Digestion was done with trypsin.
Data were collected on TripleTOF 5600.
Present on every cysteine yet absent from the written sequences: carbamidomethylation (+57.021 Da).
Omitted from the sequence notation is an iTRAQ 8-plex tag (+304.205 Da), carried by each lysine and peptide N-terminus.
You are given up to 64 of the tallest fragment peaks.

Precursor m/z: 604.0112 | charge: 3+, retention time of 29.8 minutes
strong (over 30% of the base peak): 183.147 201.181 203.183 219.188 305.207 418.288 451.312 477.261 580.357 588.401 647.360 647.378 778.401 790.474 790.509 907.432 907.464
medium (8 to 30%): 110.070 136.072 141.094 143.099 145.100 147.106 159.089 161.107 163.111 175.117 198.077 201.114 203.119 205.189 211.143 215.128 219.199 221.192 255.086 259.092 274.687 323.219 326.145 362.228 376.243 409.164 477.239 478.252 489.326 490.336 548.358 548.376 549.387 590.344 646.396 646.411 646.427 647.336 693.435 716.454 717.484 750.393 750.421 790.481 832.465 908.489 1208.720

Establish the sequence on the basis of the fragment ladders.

Charge 3+ and m/z 604.0112 put the neutral mass of the precursor at 1809.012 Da.

The y series is read from the C-terminus and starts from water plus a proton (19.018):
y1 451.312: +432.294 = K(+304.21)
y2 580.357: +129.045 = E
y3 693.435: +113.078 = L/I
Subtract the last y ion from the whole peptide (MH+): 1116.58 = residues left unassigned

Starting from a proton (1.007), the b series reads from the N-terminus:
b1 362.228: +361.221 = G with the terminal +304.21
b2 477.261: +115.033 = D
b3 590.344: +113.083 = L/I
b4 647.360: +57.016 = G
b5 778.401: +131.041 = M

From b 778.401, y 693.435 and the neutral mass: 339.19 = residues left unassigned

Combined: GDLGM[339.19 Da]LEK. These steps give only the mass of each gap. L stands for leucine or isoleucine, which have the same mass.

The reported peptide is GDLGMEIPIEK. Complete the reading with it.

- EIP: calculated 339.179, observed 339.19
The whole peptide comes to 1809.017 Da, against 1809.012 measured.

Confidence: secure, 99%
Matched peaks:
451.312 y(1)
580.357 y(2)
693.435 y(3)
790.509 y(4)
362.228 b(1)
477.261 b(2)
590.344 b(3)
647.360 b(4)
778.401 b(5)
907.464 b(6)